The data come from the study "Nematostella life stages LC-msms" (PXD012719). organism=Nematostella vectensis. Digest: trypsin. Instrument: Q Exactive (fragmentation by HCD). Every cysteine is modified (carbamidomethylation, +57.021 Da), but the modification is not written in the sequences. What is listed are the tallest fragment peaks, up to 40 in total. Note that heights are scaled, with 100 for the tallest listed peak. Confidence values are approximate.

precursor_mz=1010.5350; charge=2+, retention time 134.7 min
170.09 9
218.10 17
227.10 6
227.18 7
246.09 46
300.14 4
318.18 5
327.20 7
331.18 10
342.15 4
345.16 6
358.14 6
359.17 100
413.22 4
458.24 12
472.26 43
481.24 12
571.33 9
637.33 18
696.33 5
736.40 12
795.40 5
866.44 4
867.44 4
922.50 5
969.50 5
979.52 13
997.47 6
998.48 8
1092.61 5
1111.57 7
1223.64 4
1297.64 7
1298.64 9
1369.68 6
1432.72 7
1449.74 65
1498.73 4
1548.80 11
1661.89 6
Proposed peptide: NMIIVPEMIGSVVGVYNGK - confident
Modifications: none; Theoretical neutral mass: 2019.0533 Da; Error: +1.1 ppm; Protein: 40S ribosomal protein S15 (NEMVEDRAFT_v1g181408, A7RS93); Precursor neutral mass: 2019.055 Da
Fragment ions:
170.09 9 n/a
218.10 17 a2
227.10 6 int(PE)
227.18 7 int(II)
246.09 46 b2
300.14 4 n/a
318.18 5 y3
327.20 7 n/a
331.18 10 a3
342.15 4 b3-NH3
345.16 6 n/a
358.14 6 int(PEM)
359.17 100 b3
413.22 4 n/a
458.24 12 n/a
472.26 43 b4
481.24 12 y4
571.33 9 b5
637.33 18 y6
696.33 5 n/a
736.40 12 y7
795.40 5 n/a
866.44 4 n/a
867.44 4 n/a
922.50 5 y9
969.50 5 n/a
979.52 13 y10
997.47 6 n/a
998.48 8 n/a
1092.61 5 y11
1111.57 7 n/a
1223.64 4 y12
1297.64 7 n/a
1298.64 9 n/a
1369.68 6 n/a
1432.72 7 y14-NH3
1449.74 65 y14
1498.73 4 n/a
1548.80 11 y15
1661.89 6 y16